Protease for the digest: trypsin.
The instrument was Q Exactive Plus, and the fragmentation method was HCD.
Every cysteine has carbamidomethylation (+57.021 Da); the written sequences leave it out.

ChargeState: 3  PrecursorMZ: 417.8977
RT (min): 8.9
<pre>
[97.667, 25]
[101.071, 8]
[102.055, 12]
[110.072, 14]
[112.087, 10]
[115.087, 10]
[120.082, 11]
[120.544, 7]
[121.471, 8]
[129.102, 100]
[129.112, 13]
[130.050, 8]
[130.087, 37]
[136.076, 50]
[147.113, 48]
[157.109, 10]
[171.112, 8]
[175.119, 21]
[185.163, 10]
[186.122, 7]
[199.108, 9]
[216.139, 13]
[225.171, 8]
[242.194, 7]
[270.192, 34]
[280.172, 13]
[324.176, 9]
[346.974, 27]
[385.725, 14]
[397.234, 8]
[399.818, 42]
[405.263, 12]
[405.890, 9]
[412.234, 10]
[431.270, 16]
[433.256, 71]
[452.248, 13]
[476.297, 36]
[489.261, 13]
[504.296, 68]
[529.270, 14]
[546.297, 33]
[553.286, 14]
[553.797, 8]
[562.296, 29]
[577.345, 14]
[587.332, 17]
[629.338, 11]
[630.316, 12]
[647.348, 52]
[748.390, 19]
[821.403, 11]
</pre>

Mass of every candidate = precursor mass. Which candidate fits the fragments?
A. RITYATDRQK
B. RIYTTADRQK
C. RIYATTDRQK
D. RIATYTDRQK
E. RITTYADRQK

C - RIYATTDRQK.

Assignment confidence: 99%
Ions assigned: 101.07 = imm(Q); 112.09 = imm(R-17); 129.10 = y1-18; 129.11 = a1; 130.09 = y1-17; 136.08 = imm(Y); 147.11 = y1; 216.14 = y3^2; 242.19 = a2; 270.19 = b2; 324.18 = y5^2; 405.26 = a3; 431.27 = y3; 433.26 = b3; 476.30 = a4; 489.26 = b8^2; 504.30 = b4; 529.27 = y4-17; 546.30 = y4; 553.29 = b9^2; 587.33 = b5-18; 629.34 = y5-18; 630.32 = y5-17; 647.35 = y5; 748.39 = y6; 821.40 = b7